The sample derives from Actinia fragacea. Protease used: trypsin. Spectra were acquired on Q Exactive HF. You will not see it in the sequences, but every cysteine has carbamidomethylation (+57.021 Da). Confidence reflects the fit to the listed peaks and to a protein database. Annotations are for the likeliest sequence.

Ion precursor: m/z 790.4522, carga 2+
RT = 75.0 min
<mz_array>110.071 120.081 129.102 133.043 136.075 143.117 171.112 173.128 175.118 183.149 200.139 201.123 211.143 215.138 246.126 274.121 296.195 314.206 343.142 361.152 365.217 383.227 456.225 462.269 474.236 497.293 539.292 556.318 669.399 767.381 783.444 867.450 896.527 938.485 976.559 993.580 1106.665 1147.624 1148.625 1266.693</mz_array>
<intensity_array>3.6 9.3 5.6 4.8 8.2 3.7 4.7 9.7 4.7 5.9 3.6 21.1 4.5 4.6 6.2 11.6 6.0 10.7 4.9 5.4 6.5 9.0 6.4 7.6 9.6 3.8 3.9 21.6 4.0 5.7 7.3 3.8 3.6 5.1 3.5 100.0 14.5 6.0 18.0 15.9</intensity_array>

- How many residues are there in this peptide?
  Residue count: 14.

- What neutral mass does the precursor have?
  1578.890 Da = 2 × (m/z − 1.00728).

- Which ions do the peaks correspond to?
  175.118 → y1
556.318 → y5
669.399 → y6
783.444 → y7
896.527 → y8
993.580 → y9
497.293 → y9(2+)
1106.665 → y10
1266.693 → y11
201.123 → b2
314.206 → b3
474.236 → b4
539.292 → y5-NH3
976.559 → y9-NH3
296.195 → b3-H2O
456.225 → b4-H2O
173.128 → a2
183.149 → int. LP-CO
211.143 → int. LP
246.126 → int. IC-CO
274.121 → int. IC
133.043 → imm C(cam)

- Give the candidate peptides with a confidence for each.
  SLICLPLNLPGVQR [near certain, 99%]

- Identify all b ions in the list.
  b2, b3 and b4.

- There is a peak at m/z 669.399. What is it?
  The peak at m/z 669.399 comes from y6, that is, the last 6 residues (LPGVQR), charge 1+.

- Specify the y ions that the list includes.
  y1, y5, y6, y7, y8, y9, y10 and y11.

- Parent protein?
  Probable acyl-CoA dehydrogenase 6 (LOC116301830, A0A6P8IJ55, Actinia tenebrosa), residues 227 to 240.